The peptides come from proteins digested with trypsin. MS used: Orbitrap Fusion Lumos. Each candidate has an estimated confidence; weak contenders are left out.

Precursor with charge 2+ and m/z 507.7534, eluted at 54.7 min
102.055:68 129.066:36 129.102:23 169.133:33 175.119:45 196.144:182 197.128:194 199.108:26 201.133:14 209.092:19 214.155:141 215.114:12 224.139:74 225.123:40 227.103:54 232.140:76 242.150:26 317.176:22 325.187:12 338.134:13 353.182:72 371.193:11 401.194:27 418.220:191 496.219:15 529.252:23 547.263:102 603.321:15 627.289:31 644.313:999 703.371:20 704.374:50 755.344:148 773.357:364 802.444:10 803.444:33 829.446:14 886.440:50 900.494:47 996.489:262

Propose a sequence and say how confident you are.
QIEPEWGR (confidence 99%)

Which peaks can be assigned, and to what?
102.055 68 imm(E)
129.066 36 unknown
129.102 23 unknown
169.133 33 unknown
175.119 45 y1
196.144 182 unknown
197.128 194 unknown
199.108 26 int EP-CO
201.133 14 unknown
209.092 19 int EP-H2O
214.155 141 a2
215.114 12 y2-NH3
224.139 74 b2-H2O
225.123 40 b2-NH3
227.103 54 int EP
232.140 76 y2
242.150 26 b2
317.176 22 unknown
325.187 12 unknown
338.134 13 unknown
353.182 72 b3-H2O
371.193 11 b3
401.194 27 y3-NH3
418.220 191 y3
496.219 15 unknown
529.252 23 y4-H2O
547.263 102 y4
603.321 15 unknown
627.289 31 y5-NH3
644.313 999 y5
703.371 20 unknown
704.374 50 unknown
755.344 148 y6-H2O
773.357 364 y6
802.444 10 unknown
803.444 33 unknown
829.446 14 unknown
886.440 50 y7
900.494 47 unknown
996.489 262 unknown

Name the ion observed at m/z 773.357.
Assignment for m/z 773.357: y6, i.e. the last 6 residues (EPEWGR), charge 1+.